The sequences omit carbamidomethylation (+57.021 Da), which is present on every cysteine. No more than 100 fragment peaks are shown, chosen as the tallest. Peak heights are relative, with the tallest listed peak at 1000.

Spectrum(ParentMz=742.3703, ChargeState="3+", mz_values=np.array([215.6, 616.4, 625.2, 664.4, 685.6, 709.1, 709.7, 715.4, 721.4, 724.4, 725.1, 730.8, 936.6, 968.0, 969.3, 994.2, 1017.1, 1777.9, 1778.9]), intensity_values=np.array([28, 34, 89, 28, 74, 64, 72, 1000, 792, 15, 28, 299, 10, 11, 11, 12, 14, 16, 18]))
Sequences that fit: {"(ac)-ETM(ox)QSLNDRLASYLDRVR": 0.25}
Observed mass: 2224.089 Da
Peak assignments: y12-H2O²⁺ or y12-NH3²⁺ (730.8), y10²⁺ (625.2), y17³⁺ (685.6), y3²⁺ (215.6)

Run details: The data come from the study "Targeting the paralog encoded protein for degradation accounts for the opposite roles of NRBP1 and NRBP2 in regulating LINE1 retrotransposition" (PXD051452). The sample material stems from Homo sapiens. The study asks how the paralogous pseudokinases NRBP1 and NRBP2 regulate LINE1 retrotransposition. Endogenous NRBP1/2 was immunoprecipitated from MCF-7 cells with an antibody recognising both proteins and compared with a normal rabbit IgG control, in three replicates, to define the interactome. Peptides were produced with trypsin as the protease. Fragment masses are of low resolution, good to about 0.5 m/z.